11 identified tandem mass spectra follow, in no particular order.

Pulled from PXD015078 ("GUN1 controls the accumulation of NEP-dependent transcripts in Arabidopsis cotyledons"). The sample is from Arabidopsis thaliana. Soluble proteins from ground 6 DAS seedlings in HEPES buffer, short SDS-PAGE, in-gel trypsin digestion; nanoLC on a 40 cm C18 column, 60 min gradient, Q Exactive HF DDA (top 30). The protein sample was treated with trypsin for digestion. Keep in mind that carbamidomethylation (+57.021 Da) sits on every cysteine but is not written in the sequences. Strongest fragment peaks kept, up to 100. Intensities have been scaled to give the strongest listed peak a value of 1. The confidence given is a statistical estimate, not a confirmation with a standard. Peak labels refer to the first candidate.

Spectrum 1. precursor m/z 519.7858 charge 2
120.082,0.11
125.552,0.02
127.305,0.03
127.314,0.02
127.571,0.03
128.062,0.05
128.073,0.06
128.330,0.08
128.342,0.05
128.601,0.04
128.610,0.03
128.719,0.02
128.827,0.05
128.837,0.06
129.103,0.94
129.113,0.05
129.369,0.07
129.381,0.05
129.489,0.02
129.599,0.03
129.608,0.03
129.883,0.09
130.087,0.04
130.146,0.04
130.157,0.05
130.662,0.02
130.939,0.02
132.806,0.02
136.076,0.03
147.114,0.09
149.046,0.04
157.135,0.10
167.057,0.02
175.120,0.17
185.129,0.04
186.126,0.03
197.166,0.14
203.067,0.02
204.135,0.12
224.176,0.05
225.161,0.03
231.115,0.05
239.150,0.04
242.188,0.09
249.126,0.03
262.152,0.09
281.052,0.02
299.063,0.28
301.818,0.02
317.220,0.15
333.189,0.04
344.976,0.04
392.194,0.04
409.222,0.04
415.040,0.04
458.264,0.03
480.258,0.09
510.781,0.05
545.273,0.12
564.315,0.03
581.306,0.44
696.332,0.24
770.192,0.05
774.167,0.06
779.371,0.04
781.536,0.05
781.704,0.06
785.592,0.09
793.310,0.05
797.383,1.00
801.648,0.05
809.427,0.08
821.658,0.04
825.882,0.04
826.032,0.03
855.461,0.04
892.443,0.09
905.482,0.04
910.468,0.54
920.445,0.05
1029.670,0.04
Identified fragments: y1 +R = 175.12, y2 +S = 262.15, y3 +F = 409.22, y4 +A = 480.26, y5 +T = 581.31, y6 +D = 696.33, y7 +T = 797.38, y8 +L = 910.47, b2 +KL = 242.19, b4 +TD = 458.26, y3-NH3 = 392.19, y7-H2O = 779.37, b2-H2O = 224.18, b2-NH3 = 225.16, p-H2O++ = 510.78, immonium F = 120.08, immonium R = 129.11
Top hit: KLTDTAFSR
P(correct): 99%
Monoisotopic mass: 1037.5506 Da | Measured neutral mass: 1037.557 Da

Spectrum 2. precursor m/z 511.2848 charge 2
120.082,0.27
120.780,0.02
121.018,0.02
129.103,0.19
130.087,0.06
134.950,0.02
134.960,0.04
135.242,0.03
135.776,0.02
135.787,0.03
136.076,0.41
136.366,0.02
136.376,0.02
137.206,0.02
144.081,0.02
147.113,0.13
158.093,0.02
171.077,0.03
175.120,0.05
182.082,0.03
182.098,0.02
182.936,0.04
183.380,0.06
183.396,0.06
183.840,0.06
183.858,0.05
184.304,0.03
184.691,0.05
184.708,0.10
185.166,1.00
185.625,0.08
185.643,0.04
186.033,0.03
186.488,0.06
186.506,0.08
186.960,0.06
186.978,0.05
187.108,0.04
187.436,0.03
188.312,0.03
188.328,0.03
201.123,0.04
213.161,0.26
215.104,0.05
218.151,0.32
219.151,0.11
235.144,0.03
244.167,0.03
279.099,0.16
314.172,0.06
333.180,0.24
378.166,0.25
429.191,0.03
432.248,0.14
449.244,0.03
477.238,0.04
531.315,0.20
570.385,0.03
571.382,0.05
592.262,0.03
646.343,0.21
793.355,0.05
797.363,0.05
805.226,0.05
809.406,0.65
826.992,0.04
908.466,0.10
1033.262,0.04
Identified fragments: y1 +K = 147.11, y2 +A = 218.15, y3 +D = 333.18, y4 +V = 432.25, y5 +V = 531.32, y6 +D = 646.34, y7 +Y = 809.41, y8 +V = 908.47, b2 +LV = 213.16, y1-H2O = 129.10, y1-NH3 = 130.09, y2-NH3 = 201.12, a2 = 185.17, internal-DV-CO = 187.11, internal-DV = 215.10, internal-YD = 279.10, internal-DVV = 314.17, internal-VYD = 378.17, internal-VYDV = 477.24, immonium Y = 136.08
Top hit: LVYDVVDAK
P(correct): 99%
Monoisotopic mass: 1020.5492 Da | Measured neutral mass: 1020.555 Da

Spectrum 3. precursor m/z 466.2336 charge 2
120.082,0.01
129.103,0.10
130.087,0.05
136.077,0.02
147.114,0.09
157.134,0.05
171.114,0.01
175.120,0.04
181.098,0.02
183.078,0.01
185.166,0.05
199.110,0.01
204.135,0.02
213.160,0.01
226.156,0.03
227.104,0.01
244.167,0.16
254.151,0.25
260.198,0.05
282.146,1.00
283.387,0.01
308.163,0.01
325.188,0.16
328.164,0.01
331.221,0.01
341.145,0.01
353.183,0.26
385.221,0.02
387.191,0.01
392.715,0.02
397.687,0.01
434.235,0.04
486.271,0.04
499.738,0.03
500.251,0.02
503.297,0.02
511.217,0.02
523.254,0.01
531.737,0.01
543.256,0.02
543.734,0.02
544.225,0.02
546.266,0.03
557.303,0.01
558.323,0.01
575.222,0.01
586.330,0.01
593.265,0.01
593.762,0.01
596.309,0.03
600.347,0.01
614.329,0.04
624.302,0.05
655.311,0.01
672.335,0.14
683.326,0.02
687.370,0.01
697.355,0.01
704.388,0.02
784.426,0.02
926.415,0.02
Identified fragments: y1 +K = 147.11, y2 +P = 244.17, y5 +NSI = 558.32, y6 +E = 687.37, y7 +P = 784.43, y7++ = 392.72, b5 = 575.22, y1-H2O = 129.10, y1-NH3 = 130.09, y2-H2O = 226.16, b2-CH4SO = 181.10, b5-CH4SO = 511.22, b6-CH4SO = 624.30, p-CH4SO++ = 434.24
Top hit: M(ox)PENSIPK
P(correct): 90%
Monoisotopic mass: 930.4481 Da | Measured neutral mass: 930.453 Da

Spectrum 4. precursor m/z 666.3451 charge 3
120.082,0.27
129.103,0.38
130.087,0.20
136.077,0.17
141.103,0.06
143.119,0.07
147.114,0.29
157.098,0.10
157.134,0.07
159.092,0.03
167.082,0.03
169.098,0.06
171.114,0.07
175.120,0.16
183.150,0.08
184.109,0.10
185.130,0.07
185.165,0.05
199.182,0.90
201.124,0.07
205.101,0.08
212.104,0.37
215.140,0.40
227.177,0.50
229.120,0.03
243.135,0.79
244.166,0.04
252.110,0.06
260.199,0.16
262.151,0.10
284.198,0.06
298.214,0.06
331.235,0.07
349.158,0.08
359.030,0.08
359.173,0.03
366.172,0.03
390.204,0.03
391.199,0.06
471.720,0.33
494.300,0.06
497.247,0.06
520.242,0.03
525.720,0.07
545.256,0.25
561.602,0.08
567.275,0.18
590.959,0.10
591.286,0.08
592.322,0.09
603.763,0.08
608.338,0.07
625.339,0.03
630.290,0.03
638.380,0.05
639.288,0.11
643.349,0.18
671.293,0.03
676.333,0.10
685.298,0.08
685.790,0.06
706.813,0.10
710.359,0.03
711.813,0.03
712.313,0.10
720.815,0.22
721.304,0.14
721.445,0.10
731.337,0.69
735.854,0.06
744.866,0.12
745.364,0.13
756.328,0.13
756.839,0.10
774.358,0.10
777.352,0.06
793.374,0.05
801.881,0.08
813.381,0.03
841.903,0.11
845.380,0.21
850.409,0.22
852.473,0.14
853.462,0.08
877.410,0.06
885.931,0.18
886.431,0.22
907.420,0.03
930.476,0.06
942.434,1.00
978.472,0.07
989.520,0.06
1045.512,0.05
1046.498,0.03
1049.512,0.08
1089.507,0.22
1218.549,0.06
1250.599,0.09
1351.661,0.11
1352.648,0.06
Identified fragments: y1 +K = 147.11, y2 +L = 260.20, y3 +A = 331.24, y4 +Y = 494.30, y5 +N = 608.34, y7 +ML = 852.47, y8 +H = 989.52, y10 +CT = 1250.60, y11 +T = 1351.66, y11++ = 676.33, y12++ +H = 744.87, y13++ +N = 801.88, y14++ +P = 850.41, y14+++ = 567.28, y15++ +A = 885.93, y15+++ = 590.96, b2 +LI = 227.18, b3 +A = 298.21, y1-H2O = 129.10, y1-NH3 = 130.09, y12-H2O++ = 735.85, y13-NH3++ = 793.37, y14-NH3++ = 841.90, y15-NH3++ = 877.41, b11-NH3++ = 630.29, a2 = 199.18, internal-LNY = 391.20, immonium Y = 136.08, y12++ iso1 = 745.36, y15++ iso1 = 886.43
Top hit: LIAPNHTCTHMLNYALK
P(correct): 99%
Monoisotopic mass: 1996.0023 Da | Measured neutral mass: 1996.013 Da

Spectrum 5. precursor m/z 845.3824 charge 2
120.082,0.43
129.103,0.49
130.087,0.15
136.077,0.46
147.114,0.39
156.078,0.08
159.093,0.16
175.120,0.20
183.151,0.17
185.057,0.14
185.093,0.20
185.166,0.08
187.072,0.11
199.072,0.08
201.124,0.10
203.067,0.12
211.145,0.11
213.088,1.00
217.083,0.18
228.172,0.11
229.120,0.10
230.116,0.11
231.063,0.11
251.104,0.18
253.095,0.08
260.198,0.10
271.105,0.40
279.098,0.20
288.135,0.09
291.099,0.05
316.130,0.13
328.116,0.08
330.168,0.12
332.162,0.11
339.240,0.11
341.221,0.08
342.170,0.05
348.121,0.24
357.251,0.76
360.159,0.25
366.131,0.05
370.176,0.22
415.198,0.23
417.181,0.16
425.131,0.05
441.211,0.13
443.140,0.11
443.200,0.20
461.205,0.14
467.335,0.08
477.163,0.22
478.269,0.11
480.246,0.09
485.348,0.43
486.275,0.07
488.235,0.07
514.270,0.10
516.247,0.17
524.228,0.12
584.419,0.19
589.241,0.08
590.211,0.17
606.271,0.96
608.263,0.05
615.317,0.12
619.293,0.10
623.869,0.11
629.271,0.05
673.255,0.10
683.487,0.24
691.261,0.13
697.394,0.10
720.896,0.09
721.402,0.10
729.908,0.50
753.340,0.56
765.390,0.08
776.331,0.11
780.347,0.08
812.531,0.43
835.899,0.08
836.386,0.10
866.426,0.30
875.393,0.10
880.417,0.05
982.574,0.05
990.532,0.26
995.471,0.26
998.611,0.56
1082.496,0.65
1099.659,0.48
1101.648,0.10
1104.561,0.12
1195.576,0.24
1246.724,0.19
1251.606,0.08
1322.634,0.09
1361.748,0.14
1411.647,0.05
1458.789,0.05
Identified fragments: y1 +R = 175.12, y5 = 606.27, y6 +F = 753.34, y7 +L = 866.43, y8 +E = 995.47, y9 +S = 1082.50, y10 +L = 1195.58, y12 +SE = 1411.65, b2 +YD = 279.10, b3 +S = 366.13, b5 +EL = 608.26, y5-NH3 = 589.24, b3-H2O = 348.12, b4-H2O = 477.16, a2 = 251.10, p-H2O++ = 836.39, internal-SEL = 330.17, internal-FPS = 332.16, immonium F = 120.08, immonium Y = 136.08
Top hit: YDSELSELFPSSCR
P(correct): 99%
Monoisotopic mass: 1688.7352 Da | Measured neutral mass: 1688.750 Da

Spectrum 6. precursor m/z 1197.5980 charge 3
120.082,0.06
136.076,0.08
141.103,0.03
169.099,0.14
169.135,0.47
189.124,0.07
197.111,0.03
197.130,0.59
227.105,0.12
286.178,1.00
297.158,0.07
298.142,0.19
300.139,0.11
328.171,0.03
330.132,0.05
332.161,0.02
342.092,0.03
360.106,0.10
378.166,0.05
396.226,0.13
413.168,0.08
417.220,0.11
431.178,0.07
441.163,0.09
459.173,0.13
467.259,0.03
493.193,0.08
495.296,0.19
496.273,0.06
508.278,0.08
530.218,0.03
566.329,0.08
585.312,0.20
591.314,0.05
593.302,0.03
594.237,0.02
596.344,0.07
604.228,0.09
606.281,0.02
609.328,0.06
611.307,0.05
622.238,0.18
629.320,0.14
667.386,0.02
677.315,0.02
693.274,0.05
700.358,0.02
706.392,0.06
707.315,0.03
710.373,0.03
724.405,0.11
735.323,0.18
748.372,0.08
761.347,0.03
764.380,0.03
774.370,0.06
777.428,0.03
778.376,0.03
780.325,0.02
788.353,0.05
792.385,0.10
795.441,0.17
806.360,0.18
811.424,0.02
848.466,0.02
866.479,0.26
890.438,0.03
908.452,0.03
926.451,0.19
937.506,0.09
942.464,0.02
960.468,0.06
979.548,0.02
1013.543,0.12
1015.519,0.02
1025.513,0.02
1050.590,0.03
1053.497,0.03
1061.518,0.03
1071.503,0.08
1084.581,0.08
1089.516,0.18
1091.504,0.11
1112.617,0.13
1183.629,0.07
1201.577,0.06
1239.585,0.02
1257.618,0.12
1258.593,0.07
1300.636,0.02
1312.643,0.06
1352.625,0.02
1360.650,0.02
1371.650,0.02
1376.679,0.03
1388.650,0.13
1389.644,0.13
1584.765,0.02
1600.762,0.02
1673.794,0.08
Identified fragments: y2 +VA = 189.12, y3 +P = 286.18, y4 +M = 417.22, y6 +PA = 585.31, y7 +Y = 748.37, y13 = 1376.68, b3 +EDD = 360.11, b4 +V = 459.17, b5 +Y = 622.24, b6 +I = 735.32, b7 +A = 806.36, b11 = 1201.58, b12 +V = 1300.64, b3-H2O = 342.09, b4-H2O = 441.16, b5-H2O = 604.23, b7-H2O = 788.35, a4 = 431.18, internal-PAQ = 297.16, internal-PEA = 298.14, internal-PAM = 300.14, internal-MPV = 328.17, internal-DDV = 330.13, internal-YPA = 332.16, internal-DVY = 378.17, internal-PAQV = 396.23, internal-DDVY = 493.19, internal-PAQVV = 495.30, internal-PEAPL = 508.28, internal-PAQVVT = 596.34, internal-PEAPLT = 609.33, internal-PLTTTD = 629.32, immonium F = 120.08, immonium Y = 136.08
Top hit: EDDVYIAPAQVVTQAAFVPEAPLTTTDYPAMPVA
P(correct): 90%
Monoisotopic mass: 3589.7538 Da | Measured neutral mass: 3589.772 Da

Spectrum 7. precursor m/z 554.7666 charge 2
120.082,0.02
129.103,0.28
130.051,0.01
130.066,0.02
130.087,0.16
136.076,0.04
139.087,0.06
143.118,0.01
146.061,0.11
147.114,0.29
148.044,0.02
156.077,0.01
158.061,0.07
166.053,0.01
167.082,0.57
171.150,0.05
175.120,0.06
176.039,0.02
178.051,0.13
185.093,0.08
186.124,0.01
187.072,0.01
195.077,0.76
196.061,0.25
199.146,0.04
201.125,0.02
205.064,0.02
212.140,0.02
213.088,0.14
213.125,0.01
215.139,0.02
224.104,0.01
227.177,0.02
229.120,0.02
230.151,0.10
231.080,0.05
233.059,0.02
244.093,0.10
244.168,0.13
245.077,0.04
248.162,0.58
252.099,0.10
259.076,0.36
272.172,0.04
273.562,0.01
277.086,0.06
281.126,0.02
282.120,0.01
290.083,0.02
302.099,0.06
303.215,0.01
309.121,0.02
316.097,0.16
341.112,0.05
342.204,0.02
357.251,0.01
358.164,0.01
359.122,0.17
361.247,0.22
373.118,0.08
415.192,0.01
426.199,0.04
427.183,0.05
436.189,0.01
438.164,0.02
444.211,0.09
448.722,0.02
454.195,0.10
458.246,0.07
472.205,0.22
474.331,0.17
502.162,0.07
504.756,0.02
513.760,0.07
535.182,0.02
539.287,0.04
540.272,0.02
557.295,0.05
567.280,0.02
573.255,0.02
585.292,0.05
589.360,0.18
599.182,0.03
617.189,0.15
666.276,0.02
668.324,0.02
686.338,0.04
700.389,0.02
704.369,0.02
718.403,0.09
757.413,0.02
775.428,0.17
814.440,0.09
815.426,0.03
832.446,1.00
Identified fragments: y1 +K = 147.11, y2 +T = 248.16, y3 +I = 361.25, y4 +L = 474.33, y5 +D = 589.36, y6 +E = 718.40, y7 +G = 775.43, y8 +G = 832.45, b2 +EM(ox) = 277.09, y1-H2O = 129.10, y1-NH3 = 130.09, y2-H2O = 230.15, y6-H2O = 700.39, y7-H2O = 757.41, y8-H2O = 814.44, y8-NH3 = 815.43, b2-CH4SO = 213.09, b2-H2O = 259.08, b3-H2O = 316.10, b4-H2O = 373.12, b5-H2O = 502.16, b6-H2O = 617.19, internal-GE = 187.07, internal-DL-CO = 201.13, internal-M(ox)G = 205.06, internal-IT = 215.14, internal-LI = 227.18, internal-DL = 229.12, internal-GGE = 244.09, internal-ED = 245.08, internal-GED = 302.10, internal-DLI = 342.20, internal-EDL = 358.16, internal-GGED = 359.12
Top hit: EM(ox)GGEDLITK
P(correct): 99%
Monoisotopic mass: 1107.5118 Da | Measured neutral mass: 1107.519 Da

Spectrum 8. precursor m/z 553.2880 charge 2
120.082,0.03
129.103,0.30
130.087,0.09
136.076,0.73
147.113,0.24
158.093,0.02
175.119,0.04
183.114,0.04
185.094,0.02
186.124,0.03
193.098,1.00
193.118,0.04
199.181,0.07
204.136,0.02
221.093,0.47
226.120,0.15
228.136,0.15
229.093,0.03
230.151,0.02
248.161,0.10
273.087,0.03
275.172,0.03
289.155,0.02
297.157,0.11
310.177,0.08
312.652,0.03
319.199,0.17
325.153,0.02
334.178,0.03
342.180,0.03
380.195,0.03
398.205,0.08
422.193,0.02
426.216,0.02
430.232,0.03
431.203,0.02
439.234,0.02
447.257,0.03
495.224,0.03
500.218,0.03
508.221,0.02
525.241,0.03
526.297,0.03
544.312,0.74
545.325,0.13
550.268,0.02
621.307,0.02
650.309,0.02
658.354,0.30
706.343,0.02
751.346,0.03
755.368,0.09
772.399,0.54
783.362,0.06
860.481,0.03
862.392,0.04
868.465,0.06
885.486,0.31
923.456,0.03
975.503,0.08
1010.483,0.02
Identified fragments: y1 +K = 147.11, y2 +T = 248.16, y3 +A = 319.20, y4 +Q = 447.26, y5 +P = 544.31, y6 +N = 658.35, y7 +N = 772.40, y8 +L = 885.49, b2 +GY = 221.09, b3 +L = 334.18, y1-H2O = 129.10, y1-NH3 = 130.09, y2-H2O = 230.15, y4-NH3 = 430.23, y5-H2O = 526.30, y7-NH3 = 755.37, a2 = 193.10, internal-PQ = 226.12, internal-LN = 228.14, internal-NN = 229.09, internal-PQA = 297.16, internal-LNN = 342.18, internal-PQAT = 398.21, internal-LNNP = 439.23, immonium Y = 136.08
Top hit: GYLNNPQATK
P(correct): 99%
Monoisotopic mass: 1104.5564 Da | Measured neutral mass: 1104.561 Da

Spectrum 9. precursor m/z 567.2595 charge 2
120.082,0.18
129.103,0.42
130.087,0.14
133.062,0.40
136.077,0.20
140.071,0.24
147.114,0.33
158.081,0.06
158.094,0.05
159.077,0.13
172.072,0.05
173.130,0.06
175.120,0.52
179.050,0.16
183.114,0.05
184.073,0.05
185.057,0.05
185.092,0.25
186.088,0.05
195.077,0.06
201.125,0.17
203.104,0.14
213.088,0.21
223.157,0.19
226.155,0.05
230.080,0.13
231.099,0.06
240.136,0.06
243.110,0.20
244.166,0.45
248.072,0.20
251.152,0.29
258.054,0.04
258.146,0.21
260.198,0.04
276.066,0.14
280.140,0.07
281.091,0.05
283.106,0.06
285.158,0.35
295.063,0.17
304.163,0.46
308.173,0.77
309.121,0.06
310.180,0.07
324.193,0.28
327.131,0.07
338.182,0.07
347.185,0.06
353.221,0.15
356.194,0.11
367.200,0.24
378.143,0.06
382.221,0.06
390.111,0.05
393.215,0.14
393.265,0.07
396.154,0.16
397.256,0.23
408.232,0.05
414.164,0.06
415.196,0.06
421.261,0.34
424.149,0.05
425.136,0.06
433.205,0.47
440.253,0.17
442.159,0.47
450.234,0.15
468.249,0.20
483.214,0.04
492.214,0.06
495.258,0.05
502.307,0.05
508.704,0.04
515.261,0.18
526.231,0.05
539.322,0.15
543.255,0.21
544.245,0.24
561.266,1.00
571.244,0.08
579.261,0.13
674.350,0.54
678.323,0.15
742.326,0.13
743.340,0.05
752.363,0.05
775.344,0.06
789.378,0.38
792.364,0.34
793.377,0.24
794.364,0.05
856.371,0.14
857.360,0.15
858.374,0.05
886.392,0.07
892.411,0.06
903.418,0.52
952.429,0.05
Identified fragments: y1 +R = 175.12, y2 +E = 304.16, y3 +E = 433.21, y4 +Q = 561.27, y5 +I = 674.35, y6 +D = 789.38, y7 +N = 903.42, b2 +ET = 231.10, y1-NH3 = 158.09, y3-H2O = 415.20, y4-H2O = 543.26, y7-NH3 = 886.39, b2-H2O = 213.09, b3-H2O = 327.13, b4-H2O = 442.16, a2 = 203.10
Top hit: ETNDIQEER
P(correct): 99%
Monoisotopic mass: 1132.4996 Da | Measured neutral mass: 1132.504 Da

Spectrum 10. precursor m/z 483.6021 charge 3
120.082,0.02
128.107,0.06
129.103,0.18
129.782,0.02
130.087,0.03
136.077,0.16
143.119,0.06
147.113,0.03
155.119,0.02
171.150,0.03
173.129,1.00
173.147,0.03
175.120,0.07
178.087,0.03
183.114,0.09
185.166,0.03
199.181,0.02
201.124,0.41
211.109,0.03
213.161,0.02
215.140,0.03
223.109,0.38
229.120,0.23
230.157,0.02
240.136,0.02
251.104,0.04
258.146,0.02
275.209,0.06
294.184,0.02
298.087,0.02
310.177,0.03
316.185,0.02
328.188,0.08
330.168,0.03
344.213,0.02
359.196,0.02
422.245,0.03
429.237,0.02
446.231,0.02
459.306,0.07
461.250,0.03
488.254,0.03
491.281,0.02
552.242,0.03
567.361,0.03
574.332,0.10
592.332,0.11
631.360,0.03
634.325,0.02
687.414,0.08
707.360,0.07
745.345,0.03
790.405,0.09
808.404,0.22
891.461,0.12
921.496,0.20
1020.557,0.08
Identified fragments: y1 +K = 147.11, y2 +K = 275.21, y4 +SE = 491.28, y5 +T = 592.33, y6 +D = 707.36, y7 +T = 808.40, y8 +L = 921.50, y8++ = 461.25, y9 +V = 1020.56, b2 +TV = 201.12, b3 +E = 330.17, b4 +V = 429.24, y1-H2O = 129.10, y1-NH3 = 130.09, y7-H2O = 790.41, b2-H2O = 183.11, a2 = 173.13, internal-VL-CO = 185.17, internal-VE-H2O = 211.11, internal-VL = 213.16, internal-LT = 215.14, internal-VE = 229.12, internal-EK-H2O = 240.14, internal-EK = 258.15, internal-VEV-H2O = 310.18, internal-VEV = 328.19
Top hit: TVEVVLTDTSEKK
P(correct): 99%
Monoisotopic mass: 1447.7770 Da | Measured neutral mass: 1447.784 Da

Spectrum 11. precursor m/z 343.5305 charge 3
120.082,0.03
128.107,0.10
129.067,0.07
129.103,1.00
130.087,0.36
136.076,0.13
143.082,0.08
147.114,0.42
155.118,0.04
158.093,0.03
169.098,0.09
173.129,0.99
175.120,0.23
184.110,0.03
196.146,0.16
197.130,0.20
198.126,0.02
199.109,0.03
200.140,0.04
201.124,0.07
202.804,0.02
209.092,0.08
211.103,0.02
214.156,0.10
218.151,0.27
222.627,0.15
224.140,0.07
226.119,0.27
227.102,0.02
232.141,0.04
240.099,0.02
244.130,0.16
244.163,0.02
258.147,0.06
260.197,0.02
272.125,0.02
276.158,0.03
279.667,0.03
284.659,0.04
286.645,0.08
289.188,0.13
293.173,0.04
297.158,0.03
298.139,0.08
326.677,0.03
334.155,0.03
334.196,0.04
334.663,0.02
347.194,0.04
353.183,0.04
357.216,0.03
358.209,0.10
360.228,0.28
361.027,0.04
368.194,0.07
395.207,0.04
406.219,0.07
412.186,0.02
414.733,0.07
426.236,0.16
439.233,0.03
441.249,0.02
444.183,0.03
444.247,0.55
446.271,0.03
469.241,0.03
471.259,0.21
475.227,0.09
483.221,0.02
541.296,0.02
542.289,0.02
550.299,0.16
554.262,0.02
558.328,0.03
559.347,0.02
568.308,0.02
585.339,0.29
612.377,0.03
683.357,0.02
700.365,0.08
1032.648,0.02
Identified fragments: y1 +K = 147.11, y2 +A = 218.15, y3 +A = 289.19, y4 +A = 360.23, y6 +PQ = 585.34, y6++ = 293.17, y7 +D = 700.37, y8++ +K = 414.73, b2 +SI = 201.12, b4 +KD = 444.25, b4++ = 222.63, b5 +P = 541.30, b8++ +QAA = 406.22, y1-H2O = 129.10, y1-NH3 = 130.09, y2-H2O = 200.14, y5-NH3 = 471.26, y6-NH3 = 568.31, y6-NH3++ = 284.66, b4-H2O = 426.24, a2 = 173.13, internal-AA = 143.08, internal-PQ-CO = 198.13, internal-PQ = 226.12, internal-KD = 244.13, internal-PQA = 297.16, internal-IKD = 357.22, internal-PQAA = 368.19, internal-DPQA = 412.19, internal-PQAAA = 439.23, internal-KDPQ = 469.24
Top hit: SIKDPQAAAK
P(correct): 99%
Monoisotopic mass: 1027.5662 Da | Measured neutral mass: 1027.570 Da